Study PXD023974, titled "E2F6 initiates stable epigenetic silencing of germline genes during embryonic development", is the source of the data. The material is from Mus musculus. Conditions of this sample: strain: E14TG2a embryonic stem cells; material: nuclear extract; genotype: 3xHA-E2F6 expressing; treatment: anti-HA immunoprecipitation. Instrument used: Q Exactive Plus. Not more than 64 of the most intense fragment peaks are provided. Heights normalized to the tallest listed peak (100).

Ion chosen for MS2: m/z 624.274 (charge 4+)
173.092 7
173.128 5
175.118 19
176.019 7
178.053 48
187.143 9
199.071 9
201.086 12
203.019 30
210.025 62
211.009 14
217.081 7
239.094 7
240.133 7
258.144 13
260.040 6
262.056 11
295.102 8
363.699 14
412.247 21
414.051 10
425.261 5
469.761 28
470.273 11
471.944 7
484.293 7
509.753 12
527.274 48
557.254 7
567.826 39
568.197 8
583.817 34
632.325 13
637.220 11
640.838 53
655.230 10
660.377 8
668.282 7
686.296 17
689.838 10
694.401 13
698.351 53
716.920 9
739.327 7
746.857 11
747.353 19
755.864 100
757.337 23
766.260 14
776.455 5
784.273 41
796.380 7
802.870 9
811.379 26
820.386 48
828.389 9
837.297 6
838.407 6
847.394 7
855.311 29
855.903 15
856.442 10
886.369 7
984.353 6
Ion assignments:
y1: 175.12
y3: 425.26
y6^2: 412.25
y7^2: 469.76
y8^2: 527.27
y9^2: 583.82
y10^2: 640.84
y11^2: 698.35
y12^2: 755.86
y13^2: 820.39
y14^2: 855.90
b2: 258.14
b4: 568.20
b5: 655.23
b6: 784.27
b7: 855.31
b8: 984.35
y10-17^2: 632.33
y11-17^2: 689.84
y12-18^2: 746.86
y12-17^2: 747.35
y13-18^2: 811.38
y14-17^2: 847.39
b2-18: 240.13
b5-98: 557.25
b5-18: 637.22
b6-98: 686.30
b6-18: 766.26
b7-98: 757.34
b7-18: 837.30
b8-98: 886.37
internal EA-28: 173.09
internal ES-18: 199.07
internal EA: 201.09
internal ES: 217.08
Rank 1: KET[Phospho]ESEAEDDNLDDLERHLR (0.90) or KETES[Phospho]EAEDDNLDDLERHLR (0.05)
These differ only in where the modification sits.
PTMs: phosphorylation on T3
Matched intensity: 65%
Bond coverage: 14 of 19
Organism: Mus musculus
Neutral mass: 2493.067 Da
Order taken from the database: K1-E2, T3-E4, L15-R17, H18-L19